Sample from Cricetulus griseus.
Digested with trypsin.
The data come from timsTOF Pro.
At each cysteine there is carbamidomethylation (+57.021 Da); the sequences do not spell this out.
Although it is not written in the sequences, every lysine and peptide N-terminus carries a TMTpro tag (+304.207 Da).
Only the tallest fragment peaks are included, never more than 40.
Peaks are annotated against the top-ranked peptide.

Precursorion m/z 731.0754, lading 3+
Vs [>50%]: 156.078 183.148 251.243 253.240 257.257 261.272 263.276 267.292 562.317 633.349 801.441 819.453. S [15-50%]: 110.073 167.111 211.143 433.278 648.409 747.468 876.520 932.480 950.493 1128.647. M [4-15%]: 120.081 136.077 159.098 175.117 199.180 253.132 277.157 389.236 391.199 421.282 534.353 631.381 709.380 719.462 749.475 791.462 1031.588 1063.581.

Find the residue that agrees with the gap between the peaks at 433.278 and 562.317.
Spacing 129.039 -> glutamate (E), residue mass 129.043.

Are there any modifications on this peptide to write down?
None to report.

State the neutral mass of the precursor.
The calculation (m/z − 1.00728) × 3 returns 2190.204 Da.

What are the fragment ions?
[(156.078, "y1"), (253.132, "y2"), (1031.588, "y9"), (1128.647, "y10"), (433.278, "b1"), (562.317, "b2"), (633.349, "b3"), (819.453, "b5"), (950.493, "b6"), (1063.581, "b7"), (801.441, "b5-H2O"), (932.480, "b6-H2O"), (791.462, "a5"), (183.148, "int. IP-CO"), (211.143, "int. IP"), (421.282, "int. IPPL"), (648.409, "int. PPLLLN"), (110.073, "imm(H)")]

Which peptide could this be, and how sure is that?
QEAVSMIPPLLLNVEPH [0.99]

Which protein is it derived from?
tRNA (cytosine(34)-C(5))-methyltransferase (Nsun2, A0A8C2LF44), residues 159 to 175.

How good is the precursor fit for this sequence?
Calc. m/z 731.0754, error 0.0 ppm.

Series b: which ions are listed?
b1, b2, b3, b5, b6 and b7.